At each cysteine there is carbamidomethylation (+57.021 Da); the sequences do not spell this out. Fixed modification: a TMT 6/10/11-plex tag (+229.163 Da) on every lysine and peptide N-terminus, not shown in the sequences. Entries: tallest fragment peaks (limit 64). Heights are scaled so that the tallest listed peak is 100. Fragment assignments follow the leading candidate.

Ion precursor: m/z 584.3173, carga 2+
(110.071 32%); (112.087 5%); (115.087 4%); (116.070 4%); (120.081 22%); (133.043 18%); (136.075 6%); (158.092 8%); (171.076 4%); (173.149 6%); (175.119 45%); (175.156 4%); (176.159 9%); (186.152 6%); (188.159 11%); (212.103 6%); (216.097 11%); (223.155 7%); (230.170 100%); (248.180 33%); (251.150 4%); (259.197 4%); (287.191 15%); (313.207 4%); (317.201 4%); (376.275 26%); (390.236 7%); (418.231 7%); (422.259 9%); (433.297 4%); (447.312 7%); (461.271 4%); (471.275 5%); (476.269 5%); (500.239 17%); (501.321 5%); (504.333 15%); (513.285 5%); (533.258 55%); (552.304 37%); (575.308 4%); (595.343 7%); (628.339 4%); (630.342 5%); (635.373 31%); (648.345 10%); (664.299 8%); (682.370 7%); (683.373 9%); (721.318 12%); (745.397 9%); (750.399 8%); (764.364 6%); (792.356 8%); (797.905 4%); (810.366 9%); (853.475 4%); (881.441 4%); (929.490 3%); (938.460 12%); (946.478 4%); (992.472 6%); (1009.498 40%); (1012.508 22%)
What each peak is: {"y1": 376.28, "y2": 447.31, "y3": 504.33, "y4": 635.37, "y5": 750.40, "y6": 881.44, "b1": 287.19, "b2": 418.23, "b3": 533.26, "b4": 664.30, "b5": 721.32, "b6": 792.36, "a1": 259.20, "a2": 390.24, "a6": 764.36, "p-H2O++": 575.31, "whole tag": 230.17}
First choice: GMDMGAK
Confidence: near certain
PTMs: only the fixed ones
Molecular formula: C43[13C]8H88N10[15N]2O14S2
Calculated monoisotopic mass: 1166.6193 Da
Precursor error: +0.6 ppm
Matched intensity: 39%
Cleavages seen: 6 of 6
Protein: Prolow-density lipoprotein receptor-related protein 1 (Lrp1, Q91ZX7)
Species: Mus musculus
Measured neutral mass: 1166.620 Da
Residues the ladder does not order: none

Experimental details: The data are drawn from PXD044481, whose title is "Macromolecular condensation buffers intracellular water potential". Species: Mus musculus. Recorded for this sample: material: primary lung fibroblasts; tmt channels: control, hypoosmotic, hyperosmotic, low temperature, high temperature (duplicates) mixed in one run. Enzyme used for proteolysis: trypsin. Tandem mass spectra were obtained on Q Exactive by means of HCD fragmentation.